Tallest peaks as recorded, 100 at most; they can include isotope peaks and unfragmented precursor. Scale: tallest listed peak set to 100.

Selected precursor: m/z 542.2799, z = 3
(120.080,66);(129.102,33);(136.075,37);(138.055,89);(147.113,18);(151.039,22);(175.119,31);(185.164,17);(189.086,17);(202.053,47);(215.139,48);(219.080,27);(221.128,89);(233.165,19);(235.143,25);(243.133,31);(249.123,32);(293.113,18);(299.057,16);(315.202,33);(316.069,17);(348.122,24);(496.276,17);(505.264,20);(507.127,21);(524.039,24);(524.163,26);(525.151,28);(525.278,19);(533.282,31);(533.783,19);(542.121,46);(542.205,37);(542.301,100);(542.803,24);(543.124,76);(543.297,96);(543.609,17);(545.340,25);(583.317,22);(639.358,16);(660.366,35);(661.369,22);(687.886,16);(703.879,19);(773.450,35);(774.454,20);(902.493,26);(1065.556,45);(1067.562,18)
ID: AM(ox)EIVYELDELKR [firm]
Mods: oxidation on M2
Molecular formula: C71H117N17O24S
Calculated monoisotopic mass: 1623.8178 Da
Intensity explained: 27%
Precursor neutral mass: 1623.818 Da
Ions assigned: 136.075 = Imm-Y, 175.119 = y(1), 219.080 = b(2), 348.122 = b(3), 496.276 = b(5)-CH4SO, 505.264 = internal EIVY, 533.282 = y(8)++, 533.783 = y(8)++ iso1, 545.340 = y(4), 639.358 = y(10)++, 660.366 = y(5), 661.369 = y(5) iso1, 703.879 = y(11)++, 773.450 = y(6), 774.454 = y(6) iso1, 902.493 = y(7), 1065.556 = y(8)

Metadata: Sample conditions: material: biological traces on historical clothing; extract: SDS-PAGE single band, trypsin digest. The digestion used trypsin. Recorded on Orbitrap Astral.